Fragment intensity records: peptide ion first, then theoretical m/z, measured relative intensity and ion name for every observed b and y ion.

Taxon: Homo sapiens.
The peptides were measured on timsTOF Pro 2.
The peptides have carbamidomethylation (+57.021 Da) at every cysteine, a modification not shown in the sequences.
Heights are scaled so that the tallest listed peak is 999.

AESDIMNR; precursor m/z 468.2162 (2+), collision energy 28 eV
288.119, 125 <b3+>
289.162, 82 <y2+>
403.146, 138 <b4+>
420.202, 436 <y3+>
533.286, 370 <y4+>
647.271, 158 <b6+>
648.313, 283 <y5+>
735.345, 999 <y6+>
761.313, 94 <b7+>
864.388, 134 <y7+>

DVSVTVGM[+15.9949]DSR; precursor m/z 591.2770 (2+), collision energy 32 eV
262.151, 236 <y2+>
302.135, 281 <b3+>
401.203, 427 <b4+>
502.251, 185 <b5+>
524.213, 359 <y4+>
581.235, 999 <y5+>
658.341, 281 <b7+>
680.303, 819 <y6+>
781.351, 954 <y7+>
880.419, 573 <y8+>
967.451, 427 <y9+>

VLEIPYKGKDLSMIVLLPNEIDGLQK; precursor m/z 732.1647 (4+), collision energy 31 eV
213.160, 407 <b2+>
342.202, 508 <b3+>
455.286, 257 <b4+>
507.267, 999 <y9++>
560.304, 389 <y5+>
563.809, 389 <y10++>
673.388, 215 <y6+>
715.403, 174 <b6+>
794.444, 299 <b14++>
802.430, 78 <y7+>
843.497, 180 <b7+>
843.979, 371 <b15++>
900.519, 66 <b8+>
900.521, 341 <b16++>
916.473, 209 <y8+>
957.063, 197 <b17++>
1013.526, 539 <y9+>
1126.610, 269 <y10+>
1239.694, 138 <y11+>

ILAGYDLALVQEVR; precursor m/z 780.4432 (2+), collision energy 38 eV
227.175, 118 <b2+>
274.187, 243 <y2+>
298.213, 204 <b3+>
403.230, 341 <y3+>
518.297, 270 <b5+>
531.289, 255 <y4+>
630.357, 290 <y5+>
633.324, 192 <b6+>
743.441, 999 <y6+>
746.408, 235 <b7+>
814.478, 380 <y7+>
817.445, 43 <b8+>
927.562, 588 <y8+>
1042.589, 329 <y9+>
1205.652, 219 <y10+>
1262.674, 235 <y11+>
1286.699, 219 <b12+>
1333.711, 137 <y12+>
1446.795, 137 <y13+>

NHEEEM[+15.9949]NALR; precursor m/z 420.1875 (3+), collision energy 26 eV
252.109, 402 <b2+>
288.203, 475 <y2+>
359.240, 283 <y3+>
381.152, 429 <b3+>
473.283, 999 <y4+>
510.194, 524 <b4+>
620.318, 586 <y5+>
639.237, 413 <b5+>
786.272, 394 <b6+>
900.315, 172 <b7+>

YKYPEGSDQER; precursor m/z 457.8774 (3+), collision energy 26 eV
292.166, 304 <b2+>
304.162, 235 <y2+>
432.220, 354 <y3+>
455.229, 276 <b3+>
459.202, 589 <y8++>
540.733, 442 <y9++>
547.247, 999 <y4+>
552.282, 322 <b4+>
604.781, 235 <y10++>
634.279, 368 <y5+>
681.324, 322 <b5+>
691.301, 644 <y6+>
738.346, 391 <b6+>
820.343, 516 <y7+>
917.396, 161 <y8+>
940.405, 60 <b8+>
1068.463, 166 <b9+>
1080.459, 226 <y9+>

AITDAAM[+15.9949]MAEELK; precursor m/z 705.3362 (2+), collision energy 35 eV
389.239, 659 <y3+>
401.203, 768 <b4+>
518.282, 307 <y4+>
543.277, 856 <b6+>
589.319, 527 <y5+>
690.313, 999 <b7+>
720.360, 670 <y6+>
867.395, 538 <y7+>
892.390, 516 <b9+>
938.432, 637 <y8+>
1009.469, 823 <y9+>
1021.433, 274 <b10+>
1124.496, 220 <y10+>
1225.544, 702 <y11+>
1338.628, 121 <y12+>

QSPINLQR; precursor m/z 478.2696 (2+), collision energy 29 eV
303.178, 430 <y2+>
416.262, 692 <y3+>
530.305, 799 <y4+>
643.389, 400 <y5+>
653.362, 338 <b6+>
740.441, 999 <y6+>
827.473, 522 <y7+>